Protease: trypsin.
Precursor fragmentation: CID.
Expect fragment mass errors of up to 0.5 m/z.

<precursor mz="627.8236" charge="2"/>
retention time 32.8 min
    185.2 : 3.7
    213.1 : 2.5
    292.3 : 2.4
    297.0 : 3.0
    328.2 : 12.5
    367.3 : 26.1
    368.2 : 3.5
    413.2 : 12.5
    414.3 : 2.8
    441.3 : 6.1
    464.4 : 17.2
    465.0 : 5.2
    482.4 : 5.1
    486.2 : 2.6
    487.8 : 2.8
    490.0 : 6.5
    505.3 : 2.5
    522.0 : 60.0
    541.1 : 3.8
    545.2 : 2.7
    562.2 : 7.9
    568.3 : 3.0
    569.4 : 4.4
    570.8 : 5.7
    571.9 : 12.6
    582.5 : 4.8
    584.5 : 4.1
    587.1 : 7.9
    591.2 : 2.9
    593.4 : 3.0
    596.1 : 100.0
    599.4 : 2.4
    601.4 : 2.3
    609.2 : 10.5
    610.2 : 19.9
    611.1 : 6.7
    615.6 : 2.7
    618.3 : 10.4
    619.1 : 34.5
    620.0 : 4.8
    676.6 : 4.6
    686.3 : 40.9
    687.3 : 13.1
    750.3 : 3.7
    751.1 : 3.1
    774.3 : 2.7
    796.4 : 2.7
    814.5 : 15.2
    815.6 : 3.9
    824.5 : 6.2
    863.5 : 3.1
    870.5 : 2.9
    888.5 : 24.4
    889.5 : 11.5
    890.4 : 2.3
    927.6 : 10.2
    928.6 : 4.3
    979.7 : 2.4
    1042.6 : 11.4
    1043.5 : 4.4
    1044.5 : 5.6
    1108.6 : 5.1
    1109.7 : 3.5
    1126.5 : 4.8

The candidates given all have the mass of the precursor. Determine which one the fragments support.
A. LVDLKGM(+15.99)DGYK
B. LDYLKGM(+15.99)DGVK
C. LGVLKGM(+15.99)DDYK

The answer is A. Ion matches (b and y): 15 for A, 5 for B and 4 for C.

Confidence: confident, 99%
Marked peaks: 367.3 (y3 +GYK) | 482.4 (y4 +D) | 686.3 (y6 +GM(+15.99)) | 814.5 (y7 +K) | 927.6 (y8 +L) | 1042.6 (y9 +D) | 522.0 (y9 2+) | 213.1 (b2 +LV) | 328.2 (b3 +D) | 441.3 (b4 +L) | 569.4 (b5 +K) | 888.5 (b8 +GM(+15.99)D) | 1108.6 (b10 +GY) | 292.3 (y2-H2O) | 796.4 (y7-H2O) | 870.5 (b8-H2O) | 185.2 (a2) | 464.4 (y8 2+ or y4-H2O) | 619.1 (prec-H2O 2+) | 368.2 (y3 M+1) | 687.3 (y6 M+1) | 815.6 (y7 M+1) | 889.5 (b8 M+1) | 1043.5 (y9 M+1) | 1109.7 (b10 M+1)